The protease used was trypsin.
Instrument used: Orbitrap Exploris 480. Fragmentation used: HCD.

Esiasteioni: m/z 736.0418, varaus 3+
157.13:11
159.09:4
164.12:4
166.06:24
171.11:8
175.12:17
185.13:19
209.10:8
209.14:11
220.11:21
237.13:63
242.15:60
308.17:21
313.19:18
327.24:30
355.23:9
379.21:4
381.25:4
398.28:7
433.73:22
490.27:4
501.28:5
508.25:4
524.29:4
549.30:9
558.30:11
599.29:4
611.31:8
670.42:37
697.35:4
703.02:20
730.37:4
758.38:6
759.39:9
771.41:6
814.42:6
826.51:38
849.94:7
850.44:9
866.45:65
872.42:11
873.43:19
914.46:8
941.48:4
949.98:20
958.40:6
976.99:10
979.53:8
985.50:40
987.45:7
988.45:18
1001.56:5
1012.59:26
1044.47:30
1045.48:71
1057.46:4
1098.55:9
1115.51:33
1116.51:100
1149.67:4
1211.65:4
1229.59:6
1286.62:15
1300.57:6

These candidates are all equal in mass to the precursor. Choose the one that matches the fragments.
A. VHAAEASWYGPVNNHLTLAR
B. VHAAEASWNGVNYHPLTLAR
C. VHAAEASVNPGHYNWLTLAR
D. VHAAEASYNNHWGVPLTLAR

D
Counting the matched b and y ions gives 10 for A, 11 for B, 10 for C and 14 for D.

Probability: 0.99
Fragment matches:
m/z 237.13: b2
m/z 985.50: y18++
m/z 826.51: y8
m/z 670.42: y6
m/z 1012.59: y9
m/z 308.17: b3
m/z 949.98: y17++
m/z 703.02: y19+++
m/z 175.12: y1
m/z 209.14: a2
m/z 976.99: y18-NH3++
m/z 850.44: y15++ iso1
m/z 914.46: y16++
m/z 849.94: y15++
m/z 814.42: y14++
m/z 730.37: p-NH3+++
m/z 379.21: b4
m/z 1057.46: b10
m/z 508.25: b5
m/z 159.09: immonium W
Likely also present: QVAPHGVVVNNLLPGIHATDR, 3+, precursor 736.41. Ions: y5 599.29, y8 866.45, y9 979.53, b10 1001.56